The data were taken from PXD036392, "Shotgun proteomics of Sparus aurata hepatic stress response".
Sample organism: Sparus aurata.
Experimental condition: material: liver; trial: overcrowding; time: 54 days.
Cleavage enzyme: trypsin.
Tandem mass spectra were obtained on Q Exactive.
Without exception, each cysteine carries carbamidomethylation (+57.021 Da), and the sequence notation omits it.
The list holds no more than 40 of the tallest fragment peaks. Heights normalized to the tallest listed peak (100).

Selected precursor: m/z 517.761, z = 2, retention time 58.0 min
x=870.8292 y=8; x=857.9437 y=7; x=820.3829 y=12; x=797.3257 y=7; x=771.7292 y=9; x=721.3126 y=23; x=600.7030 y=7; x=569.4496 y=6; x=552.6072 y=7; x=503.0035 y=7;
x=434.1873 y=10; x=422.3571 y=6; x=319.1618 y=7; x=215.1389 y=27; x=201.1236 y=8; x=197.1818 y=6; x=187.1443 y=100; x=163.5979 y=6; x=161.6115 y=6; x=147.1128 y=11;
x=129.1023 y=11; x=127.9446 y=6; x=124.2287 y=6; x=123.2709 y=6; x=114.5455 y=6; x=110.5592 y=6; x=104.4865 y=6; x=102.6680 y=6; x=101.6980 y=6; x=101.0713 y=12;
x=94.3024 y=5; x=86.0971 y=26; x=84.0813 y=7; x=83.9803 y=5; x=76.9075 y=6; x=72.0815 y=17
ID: TLVTWDGDK (99%)
Mods: none
Molecular formula: C46H71N11O16
Share of listed intensity explained: 62%
Bonds covered: 5 of 8
Observed mass: 1033.507 Da
Stretches of unproven order: T1-L2, T4-W5, G7-D8
Peaks accounted for:
147.1128	y1
319.1618	y3
434.1873	y4
721.3126	y6
820.3829	y7
215.1389	b2
129.1023	y1-H2O
187.1443	a2
201.1236	int(VT)
72.0815	V immonium
84.0813	K-NH3 immonium
86.0971	L/I immonium